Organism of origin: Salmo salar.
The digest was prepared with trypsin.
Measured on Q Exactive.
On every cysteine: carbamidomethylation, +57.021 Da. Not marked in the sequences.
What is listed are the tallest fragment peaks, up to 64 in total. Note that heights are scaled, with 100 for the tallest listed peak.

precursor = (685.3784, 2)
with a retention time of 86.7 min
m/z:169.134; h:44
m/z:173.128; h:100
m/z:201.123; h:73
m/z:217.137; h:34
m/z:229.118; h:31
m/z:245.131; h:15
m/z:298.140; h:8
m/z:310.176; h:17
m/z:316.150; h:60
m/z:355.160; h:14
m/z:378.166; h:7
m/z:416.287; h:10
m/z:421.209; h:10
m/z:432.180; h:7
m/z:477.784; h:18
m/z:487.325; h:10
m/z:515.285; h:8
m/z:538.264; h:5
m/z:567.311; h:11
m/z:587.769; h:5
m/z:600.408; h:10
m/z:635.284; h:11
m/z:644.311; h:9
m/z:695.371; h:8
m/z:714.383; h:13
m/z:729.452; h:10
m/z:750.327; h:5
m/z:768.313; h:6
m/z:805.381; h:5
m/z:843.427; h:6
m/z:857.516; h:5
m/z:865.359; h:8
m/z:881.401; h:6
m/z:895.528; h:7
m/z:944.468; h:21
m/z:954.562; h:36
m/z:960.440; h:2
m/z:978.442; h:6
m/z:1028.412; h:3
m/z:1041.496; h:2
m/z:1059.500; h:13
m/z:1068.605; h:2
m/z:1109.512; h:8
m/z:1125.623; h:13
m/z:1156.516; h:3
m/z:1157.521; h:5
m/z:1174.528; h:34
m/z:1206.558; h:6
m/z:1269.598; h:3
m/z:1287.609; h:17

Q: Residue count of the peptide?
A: 13 amino acid residues.

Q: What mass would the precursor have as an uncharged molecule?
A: M = (m/z − 1.00728) × 2 = 1368.742 Da.

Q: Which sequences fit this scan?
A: LMGNPQELAGVLK
Probability: 99%

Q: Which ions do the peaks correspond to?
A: 217.137 a2; 245.131 b2; 355.160 internal PQE; 416.287 y4; 477.784 y9++; 487.325 y5; 600.408 y6; 729.452 y7; 857.516 y8; 954.562 y9; 1068.605 y10; 1125.623 y11

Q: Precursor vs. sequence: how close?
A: Since the calculated m/z is 685.3790, the error works out to -0.9 ppm.

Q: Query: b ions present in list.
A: b2.